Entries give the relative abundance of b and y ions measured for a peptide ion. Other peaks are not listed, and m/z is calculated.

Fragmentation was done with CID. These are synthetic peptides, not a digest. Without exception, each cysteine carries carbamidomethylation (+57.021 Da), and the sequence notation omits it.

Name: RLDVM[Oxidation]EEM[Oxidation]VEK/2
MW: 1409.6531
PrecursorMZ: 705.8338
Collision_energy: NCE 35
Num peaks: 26
270.192 17 b2
276.155 47 y2
316.165 8 b5 2+
326.155 2 y5 2+
375.224 30 y3
380.687 8 b6 2+
385.219 100 b3
445.208 25 b7 2+
464.194 17 y7 2+
484.288 31 b4
518.726 25 b8 2+
522.259 43 y4
568.260 24 b9 2+
571.241 5 y9 2+
631.323 42 b5
632.781 35 b10 2+
651.302 39 y5
760.366 45 b6
780.344 6 y6
889.408 79 b7
927.380 17 y7
1026.448 33 y8
1036.444 46 b8
1135.512 88 b9
1141.475 8 y9
1264.555 82 b10

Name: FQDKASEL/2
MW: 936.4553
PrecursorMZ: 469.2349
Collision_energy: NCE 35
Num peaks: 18
132.102 1 y1
260.132 2 b4 2+
261.145 2 y2
274.158 1 y5 2+
276.134 36 b2
339.166 2 b6 2+
348.177 2 y3
391.161 6 b3
395.701 7 y7 2+
403.688 28 b7 2+
419.214 11 y4
519.256 3 b4
547.309 6 y5
590.293 4 b5
662.336 100 y6
677.325 11 b6
790.394 5 y7
806.368 23 b7

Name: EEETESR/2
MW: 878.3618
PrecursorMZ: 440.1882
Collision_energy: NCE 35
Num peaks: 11
175.119 22 y1
259.092 6 b2
262.151 100 y2
311.146 22 y5 2+
388.135 13 b3
391.194 68 y3
492.241 58 y4
618.225 4 b5
621.284 18 y5
705.257 12 b6
750.326 7 y6

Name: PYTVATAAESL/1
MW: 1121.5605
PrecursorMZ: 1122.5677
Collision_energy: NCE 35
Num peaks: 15
362.171 4 b3
419.214 1 y4
461.239 7 b4
490.251 1 y5
532.277 27 b5
591.298 10 y6
633.324 19 b6
662.336 9 y7
704.361 35 b7
761.404 4 y8
775.398 41 b8
862.452 7 y9
904.441 100 b9
991.473 92 b10
1025.515 1 y10

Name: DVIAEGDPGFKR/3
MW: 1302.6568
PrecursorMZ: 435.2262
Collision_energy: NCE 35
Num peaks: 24
152.111 1 y2 2+
175.119 1 y1
215.103 14 b2
254.156 1 y4 2+
302.682 14 y5 2+
328.187 8 b3
360.195 1 y6 2+
388.706 7 y7 2+
399.224 4 b4
450.282 1 y3
453.227 12 y8 2+
488.746 38 y9 2+
507.304 1 y4
528.266 3 b5
545.288 100 y10 2+
565.280 1 b11 2+
585.288 1 b6
604.357 3 y5
700.315 3 b7
719.383 1 y6
776.405 1 y7
797.368 1 b8
905.448 1 y8
976.485 1 y9